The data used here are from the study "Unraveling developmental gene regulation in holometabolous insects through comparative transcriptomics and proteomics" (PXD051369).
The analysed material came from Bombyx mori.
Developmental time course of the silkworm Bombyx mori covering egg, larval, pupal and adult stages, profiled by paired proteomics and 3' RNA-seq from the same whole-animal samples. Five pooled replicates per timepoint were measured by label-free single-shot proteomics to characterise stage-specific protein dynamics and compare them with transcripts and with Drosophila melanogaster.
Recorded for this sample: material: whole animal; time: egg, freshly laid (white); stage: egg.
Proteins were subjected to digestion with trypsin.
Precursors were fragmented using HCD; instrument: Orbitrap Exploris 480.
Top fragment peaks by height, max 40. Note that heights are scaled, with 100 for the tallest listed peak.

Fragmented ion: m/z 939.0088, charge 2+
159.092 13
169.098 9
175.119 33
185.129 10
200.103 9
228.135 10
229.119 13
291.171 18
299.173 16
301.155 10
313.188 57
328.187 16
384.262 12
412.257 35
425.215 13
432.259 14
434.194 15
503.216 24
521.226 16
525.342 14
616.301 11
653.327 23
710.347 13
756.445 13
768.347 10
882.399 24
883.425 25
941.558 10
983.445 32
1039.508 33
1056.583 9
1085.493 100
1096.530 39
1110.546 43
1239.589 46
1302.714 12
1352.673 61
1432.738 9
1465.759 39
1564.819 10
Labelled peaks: 175.119 y_1 +R, 425.215 y_3 +SY, 653.327 y_5 +VE, 768.347 y_6 +D, 1039.508 y_9 +TGL, 1110.546 y_10 +A, 1239.589 y_11 +E, 1352.673 y_12 +L, 1465.759 y_13 +I, 1564.819 y_14 +V, 185.129 b_2 +IA, 313.188 b_3 +Q, 412.257 b_4 +V, 525.342 b_5 +I, 384.262 a_4, 200.103 internal-AQ, 228.135 internal-QV, 229.119 internal-LD, 299.173 internal-AQV, 328.187 internal-LDV
First choice: IAQVILEATGLDVESYR
How sure: 99%
Share of listed intensity explained: 55%
Backbone bonds with an ion: 11 of 16
Observed mass: 1876.003 Da